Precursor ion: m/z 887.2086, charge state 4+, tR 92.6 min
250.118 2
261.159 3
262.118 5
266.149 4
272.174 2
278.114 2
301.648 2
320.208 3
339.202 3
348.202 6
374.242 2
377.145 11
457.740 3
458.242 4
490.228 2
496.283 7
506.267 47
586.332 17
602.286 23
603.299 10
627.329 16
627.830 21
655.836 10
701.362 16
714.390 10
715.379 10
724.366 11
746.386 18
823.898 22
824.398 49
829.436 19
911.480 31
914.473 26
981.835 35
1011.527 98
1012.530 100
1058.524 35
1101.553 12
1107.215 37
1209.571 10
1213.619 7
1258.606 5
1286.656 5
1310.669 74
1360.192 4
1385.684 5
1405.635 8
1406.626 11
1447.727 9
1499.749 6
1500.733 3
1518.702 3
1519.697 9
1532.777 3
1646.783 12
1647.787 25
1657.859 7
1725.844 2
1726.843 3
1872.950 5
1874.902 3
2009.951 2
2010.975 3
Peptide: LLFNDPDLREVWLNYPLHPLQLQEPNTDR (confidence 90%)
Precursor error: -1.4 ppm; Observed mass: 3544.805 Da; Order not shown by the fragments: N4-D5, P6-E10, V11-Y15, P16-L17, P19-E24, P25-R29
Annotated peaks: 301.648: y5²⁺, 339.202: PLQ internal, 348.202: PLH internal, 374.242: b3, 377.145: FND internal, 490.228: LFND internal, 602.286: y5, 655.836: y11²⁺, 724.366: y12²⁺, 829.436: y14²⁺, 981.835: y24³⁺, 1107.215: y27³⁺, 1213.619: b10, 1310.669: y11, 1447.727: y12, 1657.859: y14
Apparently also in the isolation window: KLGIDDLVHFDFMDPPAPETLMR, 3+, precursor 886.44. Ions: 746.386: y6, 914.473: y8, 1011.527: y9, 1519.697: y13, 1646.783: b14

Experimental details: The sample was prepared from Mus musculus. Experimental condition: material: nuclear extract; extract: GFP-trap immunoprecipitate. Protein digestion was performed with trypsin. The peptide ions were fragmented by HCD; the mass spectrometer was Q Exactive HF-X.